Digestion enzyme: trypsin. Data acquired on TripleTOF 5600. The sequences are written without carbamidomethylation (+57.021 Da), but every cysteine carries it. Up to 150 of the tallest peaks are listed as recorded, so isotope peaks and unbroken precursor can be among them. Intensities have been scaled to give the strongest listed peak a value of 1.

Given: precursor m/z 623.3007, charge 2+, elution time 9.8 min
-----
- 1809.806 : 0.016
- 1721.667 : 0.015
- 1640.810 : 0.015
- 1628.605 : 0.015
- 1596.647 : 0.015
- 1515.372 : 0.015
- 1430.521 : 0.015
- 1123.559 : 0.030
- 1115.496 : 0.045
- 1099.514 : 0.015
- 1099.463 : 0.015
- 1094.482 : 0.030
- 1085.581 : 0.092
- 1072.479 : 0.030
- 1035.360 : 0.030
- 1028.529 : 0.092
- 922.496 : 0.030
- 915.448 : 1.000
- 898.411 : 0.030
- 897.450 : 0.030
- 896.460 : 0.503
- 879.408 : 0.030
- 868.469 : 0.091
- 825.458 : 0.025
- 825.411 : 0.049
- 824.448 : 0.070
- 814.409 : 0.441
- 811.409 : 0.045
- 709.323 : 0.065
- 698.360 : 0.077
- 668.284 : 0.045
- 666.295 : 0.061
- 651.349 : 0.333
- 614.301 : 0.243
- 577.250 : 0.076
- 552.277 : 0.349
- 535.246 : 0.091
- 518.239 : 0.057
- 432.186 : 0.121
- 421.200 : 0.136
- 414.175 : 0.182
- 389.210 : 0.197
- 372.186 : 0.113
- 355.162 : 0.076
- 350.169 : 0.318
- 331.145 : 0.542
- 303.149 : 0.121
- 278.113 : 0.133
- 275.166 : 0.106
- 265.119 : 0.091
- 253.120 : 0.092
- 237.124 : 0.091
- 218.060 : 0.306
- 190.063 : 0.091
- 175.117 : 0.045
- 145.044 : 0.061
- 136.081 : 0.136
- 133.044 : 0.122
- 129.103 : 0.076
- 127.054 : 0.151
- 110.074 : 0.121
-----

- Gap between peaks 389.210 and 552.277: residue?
  The distance between the peaks is 163.067, which fits the residue mass of tyrosine (Y), 163.063.

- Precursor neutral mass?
  Mass (neutral) 1244.587 Da, computed as (m/z − 1.00728) × 2.

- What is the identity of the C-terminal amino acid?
  Lysine, written K.

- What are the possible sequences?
  CGLTYVYNQK
Confidence in the match: high
Also possible: none close

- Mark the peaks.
  915.448 is y7, 331.145 is b3, 814.409 is y6, 552.277 is y4, 651.349 is y5, 218.060 is b2, 614.301 is precursor-H2O²⁺, 389.210 is y3, 414.175 is b4-H2O, 278.113 is YN internal, 133.044 is a1, 303.149 is a3, 432.186 is b4, 372.186 is y3-NH3, 275.166 is y2, 1085.581 is y9, 1028.529 is y8, 190.063 is a2, 237.124 is TY-CO internal, 265.119 is TY internal, 535.246 is y4-NH3, 129.103 is y1-H2O, 577.250 is b5-H2O, 897.450 is y7-H2O

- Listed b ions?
  b2, b3 and b4.

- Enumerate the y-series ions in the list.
  y2, y3, y4, y5, y6, y7, y8 and y9.